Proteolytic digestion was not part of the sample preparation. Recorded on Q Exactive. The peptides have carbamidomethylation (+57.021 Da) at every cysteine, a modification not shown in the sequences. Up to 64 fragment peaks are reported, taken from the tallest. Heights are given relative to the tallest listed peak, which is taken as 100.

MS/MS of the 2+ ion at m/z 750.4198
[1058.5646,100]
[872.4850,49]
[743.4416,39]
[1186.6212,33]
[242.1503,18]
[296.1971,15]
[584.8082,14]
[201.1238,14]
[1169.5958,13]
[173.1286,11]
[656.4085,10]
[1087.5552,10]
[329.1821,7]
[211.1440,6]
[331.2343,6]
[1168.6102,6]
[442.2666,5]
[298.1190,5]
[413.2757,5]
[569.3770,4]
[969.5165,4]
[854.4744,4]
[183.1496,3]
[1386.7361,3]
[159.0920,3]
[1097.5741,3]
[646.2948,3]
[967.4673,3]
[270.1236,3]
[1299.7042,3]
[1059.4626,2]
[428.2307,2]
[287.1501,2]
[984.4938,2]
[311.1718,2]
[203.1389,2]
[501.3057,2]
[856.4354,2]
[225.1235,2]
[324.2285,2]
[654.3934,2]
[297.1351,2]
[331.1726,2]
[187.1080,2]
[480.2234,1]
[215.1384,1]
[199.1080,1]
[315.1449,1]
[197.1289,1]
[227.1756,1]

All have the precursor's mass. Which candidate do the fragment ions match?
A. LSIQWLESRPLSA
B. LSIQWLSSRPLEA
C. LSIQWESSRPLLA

Choose C, LSIQWESSRPLLA. Per candidate, the matched b and y ions number 7 for A, 7 for B and 13 for C.

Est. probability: 0.90
Assigned peaks:
1058.5646  y9
872.4850  y8
743.4416  y7
1186.6212  y10
242.1503  internal IQ
296.1971  b3-H2O
584.8082  y10-H2O++
201.1238  b2
1169.5958  y10-NH3
173.1286  a2
656.4085  y6
1087.5552  b9
329.1821  internal SIQ
211.1440  internal PL
1168.6102  y10-H2O
442.2666  b4
413.2757  y4
569.3770  y5
854.4744  y8-H2O
183.1496  internal PL-CO
1386.7361  y12
159.0920  Imm-W
1299.7042  y11
428.2307  y8-NH3++
287.1501  internal QW-CO
311.1718  internal SIQ-H2O
203.1389  y2
324.2285  internal PLL
331.1726  internal SSR
315.1449  internal QW
227.1756  internal LL